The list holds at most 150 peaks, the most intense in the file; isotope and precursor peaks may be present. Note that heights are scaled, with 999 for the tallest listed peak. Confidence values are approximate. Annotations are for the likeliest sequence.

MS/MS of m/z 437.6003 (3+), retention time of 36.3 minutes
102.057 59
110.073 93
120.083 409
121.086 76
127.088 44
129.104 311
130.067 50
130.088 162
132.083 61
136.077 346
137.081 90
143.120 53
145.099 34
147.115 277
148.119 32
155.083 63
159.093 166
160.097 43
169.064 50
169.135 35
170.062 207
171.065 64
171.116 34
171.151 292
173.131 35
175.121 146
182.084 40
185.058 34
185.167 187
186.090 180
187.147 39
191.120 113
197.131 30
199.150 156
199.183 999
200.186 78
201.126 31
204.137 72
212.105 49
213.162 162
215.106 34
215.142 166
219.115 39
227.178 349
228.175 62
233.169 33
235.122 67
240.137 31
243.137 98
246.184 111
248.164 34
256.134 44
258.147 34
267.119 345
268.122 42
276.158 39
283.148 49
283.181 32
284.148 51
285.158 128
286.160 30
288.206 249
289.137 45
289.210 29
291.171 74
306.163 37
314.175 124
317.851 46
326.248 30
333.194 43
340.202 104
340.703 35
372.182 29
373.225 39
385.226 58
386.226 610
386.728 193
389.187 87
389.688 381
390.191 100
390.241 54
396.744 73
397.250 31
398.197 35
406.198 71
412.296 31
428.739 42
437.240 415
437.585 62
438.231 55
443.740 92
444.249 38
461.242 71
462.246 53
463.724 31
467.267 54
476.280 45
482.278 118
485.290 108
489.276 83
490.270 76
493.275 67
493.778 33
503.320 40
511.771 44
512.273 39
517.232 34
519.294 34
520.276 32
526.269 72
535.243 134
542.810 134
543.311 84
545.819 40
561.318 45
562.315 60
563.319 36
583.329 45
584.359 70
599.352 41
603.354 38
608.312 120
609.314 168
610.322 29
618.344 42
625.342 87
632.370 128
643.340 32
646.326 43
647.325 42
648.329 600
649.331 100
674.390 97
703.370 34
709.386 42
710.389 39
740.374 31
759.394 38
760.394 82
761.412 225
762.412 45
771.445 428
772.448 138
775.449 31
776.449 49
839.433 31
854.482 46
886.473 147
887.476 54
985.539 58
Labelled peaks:
  199.183 a2
  386.226 y7++
  771.445 y7
  227.178 b2
  129.104 y1-H2O
  147.115 y1
  386.728 y7++ M+1
  130.088 y1-NH3
  886.473 y8
  772.448 y7 M+1
  542.810 y10++
  314.175 VVD internal
  246.184 y2
  674.390 y6
  443.740 y8++
  625.342 PGKNEV internal
  543.311 y10++ M+1
  489.276 y4
  200.186 a2 M+1
  526.269 PGKNE internal
  493.275 y9++
  228.175 y2-H2O
  102.057 imm E
  985.539 y9
  887.476 y8 M+1
  599.352 y11++
  493.778 y9++ M+1
  148.119 y1 M+1
  283.181 PGK internal
  326.248 b3
Potential peptides:
  IIVVDPGKNEVK 99%
Monoisotopic mass: 1309.7606 Da
Matched intensity: 33%
Backbone bonds with an ion: 9 of 11
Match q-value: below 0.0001
Neutral mass: 1309.779 Da
Residues whose order the peaks leave open: G7-K8, N9-E10
Apparently also in the isolation window: LEEISVGK (2+, m/z 437.75): y2 204.137, b2 243.137, b3 372.182, y4 390.241, y6 632.370, y7 761.412

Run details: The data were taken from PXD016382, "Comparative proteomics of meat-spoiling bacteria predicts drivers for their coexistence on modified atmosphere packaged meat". Sample details: material: bacterial cells; medium: meat simulation medium; time: exponential growth phase. Proteins were proteolysed with trypsin. Acquisition: HCD on Q Exactive HF-X.